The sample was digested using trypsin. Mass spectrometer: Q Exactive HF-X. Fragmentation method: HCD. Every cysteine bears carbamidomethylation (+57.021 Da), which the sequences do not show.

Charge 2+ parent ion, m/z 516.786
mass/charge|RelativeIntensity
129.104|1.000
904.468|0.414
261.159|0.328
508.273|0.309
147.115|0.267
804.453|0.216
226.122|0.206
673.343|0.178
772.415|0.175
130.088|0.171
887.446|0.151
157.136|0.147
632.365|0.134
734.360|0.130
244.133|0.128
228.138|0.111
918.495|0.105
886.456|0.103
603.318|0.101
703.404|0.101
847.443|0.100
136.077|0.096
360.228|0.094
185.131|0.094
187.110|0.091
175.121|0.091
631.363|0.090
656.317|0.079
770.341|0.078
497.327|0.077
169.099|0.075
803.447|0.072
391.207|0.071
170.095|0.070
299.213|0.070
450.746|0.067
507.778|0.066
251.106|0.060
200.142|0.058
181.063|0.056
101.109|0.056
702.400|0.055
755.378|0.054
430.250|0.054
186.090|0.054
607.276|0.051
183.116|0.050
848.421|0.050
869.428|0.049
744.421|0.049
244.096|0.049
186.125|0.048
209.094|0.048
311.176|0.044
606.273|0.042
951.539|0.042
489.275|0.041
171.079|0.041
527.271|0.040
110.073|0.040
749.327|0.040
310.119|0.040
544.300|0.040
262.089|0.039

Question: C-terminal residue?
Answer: Lysine, i.e. K.

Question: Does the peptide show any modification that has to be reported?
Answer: No, none.

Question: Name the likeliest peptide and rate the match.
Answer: KGLMNEVNK, probability 0.99

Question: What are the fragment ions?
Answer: y1-H2O (129.104), y8 (904.468), y2 (261.159), prec-NH3++ (508.273), y1 (147.115), b6 (673.343), b7 (772.415), y1-NH3 (130.088), y8-NH3 (887.446), y6 (734.360), y2-NH3 (244.133), b8 (886.456), y5 (603.318), y7 (847.443), y3 (360.228), b6-NH3 (656.317), b2-NH3 (169.099), b3 (299.213), prec-H2O++ (507.778), a1 (101.109), b7-NH3 (755.378), b4 (430.250), b8-NH3 (869.428), a7 (744.421), NE internal (244.096), b2 (186.125), y4 (489.275), b5-NH3 (527.271), b5 (544.300)